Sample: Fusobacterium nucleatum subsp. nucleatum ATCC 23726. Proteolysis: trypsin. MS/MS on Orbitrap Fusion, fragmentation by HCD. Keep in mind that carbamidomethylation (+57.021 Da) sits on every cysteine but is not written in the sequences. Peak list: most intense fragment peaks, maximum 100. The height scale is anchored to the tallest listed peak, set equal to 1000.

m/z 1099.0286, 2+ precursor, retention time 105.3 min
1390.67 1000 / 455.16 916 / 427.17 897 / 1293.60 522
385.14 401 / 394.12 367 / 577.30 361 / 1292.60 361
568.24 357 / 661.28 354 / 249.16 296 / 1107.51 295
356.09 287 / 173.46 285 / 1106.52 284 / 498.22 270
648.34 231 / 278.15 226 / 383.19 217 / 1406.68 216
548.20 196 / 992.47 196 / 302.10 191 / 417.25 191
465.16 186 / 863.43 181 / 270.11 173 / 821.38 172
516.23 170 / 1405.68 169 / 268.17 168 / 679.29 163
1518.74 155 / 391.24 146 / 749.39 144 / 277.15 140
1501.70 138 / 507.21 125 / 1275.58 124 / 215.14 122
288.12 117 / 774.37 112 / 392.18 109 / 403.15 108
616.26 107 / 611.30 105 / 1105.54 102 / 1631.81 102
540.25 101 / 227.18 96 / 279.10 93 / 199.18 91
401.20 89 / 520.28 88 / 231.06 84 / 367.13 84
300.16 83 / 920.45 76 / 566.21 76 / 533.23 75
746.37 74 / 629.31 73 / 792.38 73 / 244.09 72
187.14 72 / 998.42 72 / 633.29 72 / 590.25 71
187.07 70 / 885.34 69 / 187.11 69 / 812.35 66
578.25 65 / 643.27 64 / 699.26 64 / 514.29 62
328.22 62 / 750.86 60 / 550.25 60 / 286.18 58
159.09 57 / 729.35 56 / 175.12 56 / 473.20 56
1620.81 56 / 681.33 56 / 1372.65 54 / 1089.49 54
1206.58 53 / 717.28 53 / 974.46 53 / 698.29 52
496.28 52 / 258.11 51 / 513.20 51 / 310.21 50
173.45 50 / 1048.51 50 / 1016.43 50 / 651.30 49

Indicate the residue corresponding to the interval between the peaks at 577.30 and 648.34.
The interval measures 71.04 and matches alanine (A), residue mass 71.04.

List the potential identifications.
IYDDATLIWNENTAGEIMK
Est. probability: 0.99

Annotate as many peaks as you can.
159.09 imm(W); 249.16 a2; 258.11 int. AGE; 268.17 int. ATL-H2O; 270.11 int. DAT-H2O; 277.15 b2; 278.15 y2; 286.18 int. ATL; 288.12 int. DAT; 300.16 int. GEI; 302.10 int. DDA; 310.21 int. TLI-H2O; 328.22 int. TLI; 391.24 y3; 392.18 b3; 394.12 int. YDD; 401.20 int. DATL; 403.15 int. DDAT; 465.16 int. YDDA; 507.21 b4; 520.28 y4; 550.25 a5; 577.30 y5; 578.25 b5; 648.34 y6; 651.30 a6; 661.28 b6-H2O; 679.29 b6; 749.39 y7; 774.37 b7-H2O; 792.38 b7; 863.43 y8; 974.46 y9-H2O; 992.47 y9; 1089.49 y10-NH3; 1106.52 y10; 1275.58 y11-NH3; 1292.60 y11; 1293.60 y11 13C; 1405.68 y12; 1406.68 y12 13C

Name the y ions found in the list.
y2, y3, y4, y5, y6, y7, y8, y9, y10, y11 and y12.

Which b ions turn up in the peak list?
b2, b3, b4, b5, b6 and b7.